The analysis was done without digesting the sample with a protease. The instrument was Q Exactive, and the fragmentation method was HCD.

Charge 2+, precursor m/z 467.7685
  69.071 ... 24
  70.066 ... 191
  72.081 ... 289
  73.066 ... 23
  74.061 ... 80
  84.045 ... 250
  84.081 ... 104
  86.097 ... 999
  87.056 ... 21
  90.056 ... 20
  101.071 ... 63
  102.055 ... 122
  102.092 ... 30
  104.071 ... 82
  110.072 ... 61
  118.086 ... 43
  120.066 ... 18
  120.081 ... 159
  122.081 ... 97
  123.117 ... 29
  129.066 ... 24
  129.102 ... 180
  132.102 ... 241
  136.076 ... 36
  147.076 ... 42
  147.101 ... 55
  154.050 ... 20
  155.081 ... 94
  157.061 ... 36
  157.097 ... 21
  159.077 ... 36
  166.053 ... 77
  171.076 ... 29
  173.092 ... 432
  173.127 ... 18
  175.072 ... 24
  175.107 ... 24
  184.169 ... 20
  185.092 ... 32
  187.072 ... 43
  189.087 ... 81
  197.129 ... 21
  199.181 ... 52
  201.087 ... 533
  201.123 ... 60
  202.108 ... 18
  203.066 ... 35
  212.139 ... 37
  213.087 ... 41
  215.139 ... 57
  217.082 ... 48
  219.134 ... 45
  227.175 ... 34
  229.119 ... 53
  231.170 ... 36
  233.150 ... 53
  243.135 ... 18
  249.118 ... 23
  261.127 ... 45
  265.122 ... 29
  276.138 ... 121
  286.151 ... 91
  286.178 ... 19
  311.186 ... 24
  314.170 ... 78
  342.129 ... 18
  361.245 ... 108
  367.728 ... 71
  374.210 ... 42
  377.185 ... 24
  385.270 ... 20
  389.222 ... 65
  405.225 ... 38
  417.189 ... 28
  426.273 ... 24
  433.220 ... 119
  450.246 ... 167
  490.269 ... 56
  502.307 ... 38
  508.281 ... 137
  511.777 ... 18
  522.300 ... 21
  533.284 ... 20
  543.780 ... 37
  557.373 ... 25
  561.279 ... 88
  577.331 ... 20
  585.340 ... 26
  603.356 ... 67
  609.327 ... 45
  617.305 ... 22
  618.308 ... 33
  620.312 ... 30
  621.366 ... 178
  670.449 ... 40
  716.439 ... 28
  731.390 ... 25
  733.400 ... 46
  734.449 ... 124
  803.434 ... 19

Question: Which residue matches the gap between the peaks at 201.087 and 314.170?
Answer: The observed gap, 113.083, agrees with the residue mass of leucine or isoleucine (L/I), 113.084.

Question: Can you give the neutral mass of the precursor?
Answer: The expression (m/z − 1.00728) × 2 evaluates to 933.522 Da.

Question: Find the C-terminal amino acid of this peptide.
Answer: L/I (leucine or isoleucine).

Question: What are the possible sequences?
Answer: {"AEILM[Oxidation]KTL": 0.99}

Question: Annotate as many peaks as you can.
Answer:
  74.06 immonium T
  84.05 immonium E-H2O
  84.08 immonium K-NH3
  86.10 immonium L/I
  102.06 immonium E
  132.10 y1
  173.09 a2
  199.18 int(IL-CO)
  201.09 b2
  215.14 y2-H2O
  227.18 int(IL)
  233.15 y2
  243.14 int(EI)
  261.13 int(LM[Oxidation])
  276.14 int(M[Oxidation]K)
  286.18 a3
  311.19 y5 2+
  314.17 b3
  361.25 y3
  367.73 y6 2+
  374.21 int(ILM[Oxidation])
  377.19 int(M[Oxidation]KT)
  389.22 int(LM[Oxidation]K)
  490.27 y4-H2O
  502.31 int(ILM[Oxidation]K)
  508.28 y4
  603.36 y5-H2O
  621.37 y5
  670.45 y6-CH4SO
  716.44 y6-H2O
  734.45 y6
  803.43 b7